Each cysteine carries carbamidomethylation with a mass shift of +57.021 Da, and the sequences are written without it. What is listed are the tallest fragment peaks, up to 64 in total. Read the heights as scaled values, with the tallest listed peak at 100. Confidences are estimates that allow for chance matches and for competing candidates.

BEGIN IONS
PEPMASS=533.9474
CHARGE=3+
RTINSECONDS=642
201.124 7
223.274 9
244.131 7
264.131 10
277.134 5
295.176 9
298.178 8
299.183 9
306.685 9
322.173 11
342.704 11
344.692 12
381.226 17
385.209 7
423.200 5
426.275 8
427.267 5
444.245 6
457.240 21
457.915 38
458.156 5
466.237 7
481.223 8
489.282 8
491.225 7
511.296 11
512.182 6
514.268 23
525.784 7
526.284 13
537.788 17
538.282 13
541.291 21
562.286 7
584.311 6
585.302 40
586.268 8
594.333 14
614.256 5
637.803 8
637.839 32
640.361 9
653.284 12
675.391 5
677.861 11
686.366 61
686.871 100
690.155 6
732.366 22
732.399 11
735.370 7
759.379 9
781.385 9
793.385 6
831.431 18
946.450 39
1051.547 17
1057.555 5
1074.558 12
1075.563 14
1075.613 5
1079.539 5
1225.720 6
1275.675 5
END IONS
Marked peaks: 457.240 [y(3)]; 514.268 [y(4)]; 585.302 [y(5)]; 732.366 [y(6)]; 831.431 [y(7)]; 946.450 [y(8)]; 1074.558 [y(9)]; 537.788 [y(9)^2+]; 594.333 [y(10)^2+]; 637.839 [y(11)^2+]; 686.366 [y(12)^2+]; 457.915 [y(12)^3+]; 526.284 [b(5)]; 385.209 [b(7)^2+]; 1057.555 [y(9)-NH3]; 677.861 [y(12)-NH3^2+]; 201.124 [a(2)]; 298.178 [a(3)]; 444.245 [internal SLKD]; 640.361 [internal PSLKDV]; 686.871 [y(12)^2+ isotope]; 1075.563 [y(9) isotope]
Possible peptides:
- DIPSLKDVFAGYFK (90%)
Modifications: none
Precursor error: -8.8 ppm
Explained intensity: 59%
Cleavages seen: 10 of 13
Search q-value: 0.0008
Protein match: Beta-xylanase (Cthe_1838, A3DGI0)
Position in protein: 195-208
Taxon: Acetivibrio thermocellus
Observed mass: 1598.820 Da
Residues the ladder does not order: D1-I2, Y12-K14

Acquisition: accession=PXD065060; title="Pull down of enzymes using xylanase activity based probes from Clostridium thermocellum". The sample was taken from Acetivibrio thermocellus DSM 2360. The sample: strain: DSM 2360; material: secretome; medium: MTC medium with cellobiose. Cleaved with trypsin. Instrument: timsTOF HT.